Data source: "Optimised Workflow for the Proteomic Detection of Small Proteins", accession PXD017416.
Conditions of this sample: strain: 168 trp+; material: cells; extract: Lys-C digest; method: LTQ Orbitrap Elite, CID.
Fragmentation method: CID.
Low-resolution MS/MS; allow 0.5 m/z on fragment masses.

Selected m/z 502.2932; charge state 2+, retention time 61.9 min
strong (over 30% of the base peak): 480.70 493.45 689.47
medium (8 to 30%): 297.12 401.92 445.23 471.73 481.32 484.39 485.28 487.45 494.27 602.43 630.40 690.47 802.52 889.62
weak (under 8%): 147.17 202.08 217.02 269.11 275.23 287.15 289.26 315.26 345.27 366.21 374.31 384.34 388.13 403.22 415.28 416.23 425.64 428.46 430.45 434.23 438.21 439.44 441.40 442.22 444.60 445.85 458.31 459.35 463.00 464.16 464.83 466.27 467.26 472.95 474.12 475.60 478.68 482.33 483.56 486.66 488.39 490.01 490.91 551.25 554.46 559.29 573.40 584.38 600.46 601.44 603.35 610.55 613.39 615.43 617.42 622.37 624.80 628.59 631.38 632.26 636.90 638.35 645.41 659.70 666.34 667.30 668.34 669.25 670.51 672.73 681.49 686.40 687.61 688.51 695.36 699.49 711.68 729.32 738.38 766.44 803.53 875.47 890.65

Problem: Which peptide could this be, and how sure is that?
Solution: (carb)-ASISDIVKK - 90%

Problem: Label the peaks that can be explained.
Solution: 493.45 -> parent-H2O++, 689.47 -> y6, 445.23 -> y8++, 487.45 -> y4, 401.92 -> y7++, 602.43 -> y5, 690.47 -> y6 13C, 802.52 -> y7, 889.62 -> y8, 297.12 -> b3-H2O, 630.40 -> b6, 275.23 -> y2, 374.31 -> y3, 315.26 -> b3, 488.39 -> y4 13C, 202.08 -> b2, 287.15 -> a3, 603.35 -> y5 13C, 890.65 -> y8 13C, 803.53 -> y7 13C, 631.38 -> b6 13C, 147.17 -> y1

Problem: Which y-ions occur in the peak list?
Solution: y1, y2, y3, y4, y5, y6, y7 and y8.

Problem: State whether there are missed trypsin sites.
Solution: Cleavage was missed after K8, for a total of 1.

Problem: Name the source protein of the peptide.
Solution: Uncharacterized HTH-type transcriptional regulator YvdT (yvdT, O07001), residues 28 to 36.

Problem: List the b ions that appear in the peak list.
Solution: b2, b3 and b6.